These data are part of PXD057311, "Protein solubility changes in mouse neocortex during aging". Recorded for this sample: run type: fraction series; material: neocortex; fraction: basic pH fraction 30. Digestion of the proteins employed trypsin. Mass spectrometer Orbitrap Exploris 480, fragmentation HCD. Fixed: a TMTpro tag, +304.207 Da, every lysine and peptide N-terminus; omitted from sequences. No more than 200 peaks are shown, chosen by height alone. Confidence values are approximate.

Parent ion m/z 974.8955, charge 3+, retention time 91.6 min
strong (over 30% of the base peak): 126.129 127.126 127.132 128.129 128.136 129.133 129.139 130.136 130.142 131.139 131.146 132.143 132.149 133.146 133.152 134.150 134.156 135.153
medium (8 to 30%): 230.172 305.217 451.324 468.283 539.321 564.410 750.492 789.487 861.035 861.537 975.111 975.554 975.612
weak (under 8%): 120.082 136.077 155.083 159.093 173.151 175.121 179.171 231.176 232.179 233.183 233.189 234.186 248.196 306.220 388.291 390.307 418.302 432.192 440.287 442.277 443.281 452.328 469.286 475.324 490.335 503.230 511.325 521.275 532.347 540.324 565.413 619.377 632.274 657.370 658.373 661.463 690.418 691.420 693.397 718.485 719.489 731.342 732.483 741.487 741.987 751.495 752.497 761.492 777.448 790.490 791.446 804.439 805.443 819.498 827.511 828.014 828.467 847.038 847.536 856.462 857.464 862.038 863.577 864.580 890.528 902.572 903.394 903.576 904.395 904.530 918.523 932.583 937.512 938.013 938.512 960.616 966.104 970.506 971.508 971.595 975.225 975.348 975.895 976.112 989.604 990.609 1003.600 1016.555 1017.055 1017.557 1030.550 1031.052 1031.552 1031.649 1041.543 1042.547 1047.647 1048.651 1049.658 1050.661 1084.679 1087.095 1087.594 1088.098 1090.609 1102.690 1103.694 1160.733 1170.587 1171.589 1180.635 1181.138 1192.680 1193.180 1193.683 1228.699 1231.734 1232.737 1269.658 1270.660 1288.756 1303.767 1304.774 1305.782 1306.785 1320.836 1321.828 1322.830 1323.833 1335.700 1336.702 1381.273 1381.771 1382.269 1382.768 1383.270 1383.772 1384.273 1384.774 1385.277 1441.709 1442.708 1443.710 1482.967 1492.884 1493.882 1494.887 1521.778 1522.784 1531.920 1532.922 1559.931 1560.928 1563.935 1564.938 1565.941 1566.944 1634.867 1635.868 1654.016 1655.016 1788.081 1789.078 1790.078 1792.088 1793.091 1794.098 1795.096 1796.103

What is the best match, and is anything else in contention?
  YAPGYNAEVGDKWIWLK (0.99)

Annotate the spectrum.
126.129 is reporter ion | 127.126 is reporter ion | 127.132 is reporter ion | 128.129 is reporter ion | 128.136 is reporter ion | 129.133 is reporter ion | 129.139 is reporter ion | 130.136 is reporter ion | 130.142 is reporter ion | 131.139 is reporter ion | 131.146 is reporter ion | 132.143 is reporter ion | 132.149 is reporter ion | 133.146 is reporter ion | 133.152 is reporter ion | 134.150 is reporter ion | 134.156 is reporter ion | 135.153 is reporter ion | 136.077 is immonium Y | 159.093 is immonium W | 305.217 is whole tag | 306.220 is whole tag M+1 | 432.192 is PGYN internal | 440.287 is a1 | 451.324 is y1 | 452.328 is y1 M+1 | 468.283 is b1 | 469.286 is b1 M+1 | 503.230 is PGYNA internal | 511.325 is a2 | 539.321 is b2 | 540.324 is b2 M+1 | 564.410 is y2 | 565.413 is y2 M+1 | 632.274 is PGYNAE internal | 693.397 is b4 | 732.483 is y3-H2O | 741.487 is y6^2 | 741.987 is y6^2 M+1 | 750.492 is y3 | 751.495 is y3 M+1 | 752.497 is y3 M+2 | 791.446 is GDKW internal | 827.511 is y8^2 | 828.014 is y8^2 M+1 | 828.467 is a5 | 856.462 is b5 | 857.464 is b5 M+1 | 863.577 is y4 | 864.580 is y4 M+1 | 937.512 is b12^2 | 938.013 is b12^2 M+1 | 938.512 is b12^2 M+2 | 970.506 is b6 | 971.508 is b6 M+1 | 1030.550 is b13^2 | 1031.052 is b13^2 M+1 | 1031.552 is b13^2 M+2 | 1041.543 is b7 | 1042.547 is b7 M+1 | 1049.658 is y5 | 1050.661 is y5 M+1 | 1087.095 is b14^2 | 1087.594 is b14^2 M+1 | 1088.098 is b14^2 M+2 | 1170.587 is b8 | 1171.589 is b8 M+1 | 1192.680 is y15^2 | 1269.658 is b9 | 1270.660 is b9 M+1 | 1441.709 is b11 | 1442.708 is b11 M+1 | 1443.710 is b11 M+2 | 1654.016 is y8 | 1655.016 is y8 M+1